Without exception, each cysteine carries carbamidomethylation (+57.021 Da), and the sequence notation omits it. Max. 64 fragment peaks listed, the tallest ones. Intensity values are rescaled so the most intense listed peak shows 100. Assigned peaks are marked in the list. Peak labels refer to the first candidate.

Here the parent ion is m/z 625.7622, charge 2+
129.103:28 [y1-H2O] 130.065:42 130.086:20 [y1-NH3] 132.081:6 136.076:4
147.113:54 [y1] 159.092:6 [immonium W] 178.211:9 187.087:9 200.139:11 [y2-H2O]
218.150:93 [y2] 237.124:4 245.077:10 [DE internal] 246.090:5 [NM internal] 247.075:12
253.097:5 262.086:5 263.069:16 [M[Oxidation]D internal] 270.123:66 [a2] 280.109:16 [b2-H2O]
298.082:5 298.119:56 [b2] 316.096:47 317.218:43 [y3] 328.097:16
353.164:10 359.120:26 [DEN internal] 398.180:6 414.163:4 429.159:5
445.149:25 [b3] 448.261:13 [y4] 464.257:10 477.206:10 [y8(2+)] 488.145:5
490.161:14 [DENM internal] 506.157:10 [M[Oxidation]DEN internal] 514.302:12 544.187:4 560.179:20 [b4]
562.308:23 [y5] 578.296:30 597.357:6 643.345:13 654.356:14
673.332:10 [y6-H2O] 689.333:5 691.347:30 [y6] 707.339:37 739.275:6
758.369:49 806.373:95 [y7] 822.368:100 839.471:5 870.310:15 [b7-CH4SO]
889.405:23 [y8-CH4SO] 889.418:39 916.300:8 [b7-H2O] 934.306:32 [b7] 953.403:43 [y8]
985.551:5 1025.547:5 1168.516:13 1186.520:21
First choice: [Gln->pyro-Glu]-QWM[Oxidation]DENMVAK (55%) or [Gln->pyro-Glu]-QWMDENM[Oxidation]VAK (40%)
Protein: Eukaryotic translation initiation factor 4 gamma 3 isoform X1 (LOC113495640, A0A7E5VPR5); Residues: 1623-1632; Taxon: Trichoplusia ni; Measured neutral mass: 1249.510 Da

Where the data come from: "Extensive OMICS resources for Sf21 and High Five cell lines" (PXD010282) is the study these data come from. Organisms in this study: Spodoptera frugiperda and Trichoplusia ni. Proteins were proteolysed with trypsin. Charge deconvolution was applied to those fragments whose charge was readable.